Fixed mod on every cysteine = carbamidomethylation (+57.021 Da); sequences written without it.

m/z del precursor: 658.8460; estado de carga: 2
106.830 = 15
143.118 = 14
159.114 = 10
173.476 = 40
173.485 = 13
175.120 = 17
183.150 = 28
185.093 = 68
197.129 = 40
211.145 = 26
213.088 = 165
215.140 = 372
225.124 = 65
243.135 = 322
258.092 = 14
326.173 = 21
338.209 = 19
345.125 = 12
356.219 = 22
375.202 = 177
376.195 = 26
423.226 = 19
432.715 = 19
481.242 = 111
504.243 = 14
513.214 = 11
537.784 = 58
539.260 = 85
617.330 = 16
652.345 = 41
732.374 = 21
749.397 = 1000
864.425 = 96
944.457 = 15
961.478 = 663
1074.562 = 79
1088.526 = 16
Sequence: EILPDPLYNSR
Estimated confidence: firm
Alternative assignments: -
PTMs: none | Molecular formula: C59H93N15O19 | Calculated mass: 1315.6772 Da | Mass error: +0.2 ppm | Bond coverage: 8 of 10 | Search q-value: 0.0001 | From protein: Small ribosomal subunit protein uS7 (rpsG, Q72CI4) | Protein positions: 11-21 | Neutral mass: 1315.677 Da | Order not fixed by the main ion series: E1-I2, N9-S10
Ions assigned:
| m/z | ion |
|---|---|
| 175.120 | y1 |
| 183.150 | internal-LP-28 |
| 185.093 | internal-PD-28 |
| 211.145 | internal-LP |
| 213.088 | internal-PD |
| 215.140 | a2 |
| 225.124 | b2-18 |
| 243.135 | b2 |
| 326.173 | internal-LPD |
| 338.209 | b3-18 |
| 356.219 | b3 |
| 375.202 | y6^2 |
| 376.195 | y3 |
| 423.226 | internal-LPDP |
| 432.715 | y7^2 |
| 481.242 | y8^2 |
| 537.784 | y9^2 |
| 539.260 | y4 |
| 652.345 | y5 |
| 732.374 | y6-17 |
| 749.397 | y6 |
| 864.425 | y7 |
| 944.457 | y8-17 |
| 961.478 | y8 |
| 1074.562 | y9 |

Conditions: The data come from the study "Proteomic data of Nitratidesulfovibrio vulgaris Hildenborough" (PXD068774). The sample comes from Nitratidesulfovibrio vulgaris str. Hildenborough. The sample: strain: Hildenborough DSM 644; material: whole cell pellet; treatment: no sulfamethoxazole; dose: 0 µM; medium: hydrogen, acetate, sulfate; time: day 31, late stationary phase; extract: tryptic digest of crude extract. Protease: trypsin. Instrument and fragmentation method: Orbitrap Fusion, HCD.